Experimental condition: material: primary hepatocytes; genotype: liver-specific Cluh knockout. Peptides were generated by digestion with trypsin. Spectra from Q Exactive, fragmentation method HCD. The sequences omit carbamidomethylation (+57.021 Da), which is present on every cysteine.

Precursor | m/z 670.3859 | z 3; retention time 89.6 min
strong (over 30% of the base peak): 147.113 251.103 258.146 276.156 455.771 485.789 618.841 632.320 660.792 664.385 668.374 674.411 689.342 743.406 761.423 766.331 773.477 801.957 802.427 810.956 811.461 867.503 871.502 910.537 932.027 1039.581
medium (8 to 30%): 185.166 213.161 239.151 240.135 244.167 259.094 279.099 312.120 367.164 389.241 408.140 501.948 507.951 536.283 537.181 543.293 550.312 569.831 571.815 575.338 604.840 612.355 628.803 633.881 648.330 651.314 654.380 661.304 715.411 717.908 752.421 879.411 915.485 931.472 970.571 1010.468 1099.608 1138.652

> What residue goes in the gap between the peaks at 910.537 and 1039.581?
The gap amounts to 129.044; the matching residue is glutamate (E) at residue mass 129.043.

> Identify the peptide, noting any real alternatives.
VRTGETVKVEHVVSVLEK
Assignment confidence: 0.99

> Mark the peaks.
y1 (147.113); internal VL-CO (185.166); internal VL (213.161); b2-NH3 (239.151); y2-H2O (258.146); y2 (276.156); y3 (389.241); y8^2+ (455.771); b9^2+ (485.789); b5 (543.293); b10^2+ (550.312); y10^2+ (569.831); y5 (575.338); b11^2+ (618.841); y11^2+ (633.881); parent-H2O^3+ (664.385); b12^2+ (668.374); y6 (674.411); a7 (715.411); b13^2+ (717.908); b7 (743.406); b14-H2O^2+ (752.421); b14^2+ (761.423); y7 (773.477); b15-H2O^2+ (801.957); b15^2+ (810.956); b15^2+ M+1 (811.461); b16^2+ (867.503); b8 (871.502); y8 (910.537); b17^2+ (932.027); b9 (970.571); y9 (1039.581); b10 (1099.608); y10 (1138.652)

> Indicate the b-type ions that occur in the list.
b5, b7, b8, b9, b10, b11, b12, b13, b14, b15, b16 and b17.

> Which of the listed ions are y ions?
y1, y2, y3, y5, y6, y7, y8, y9, y10 and y11.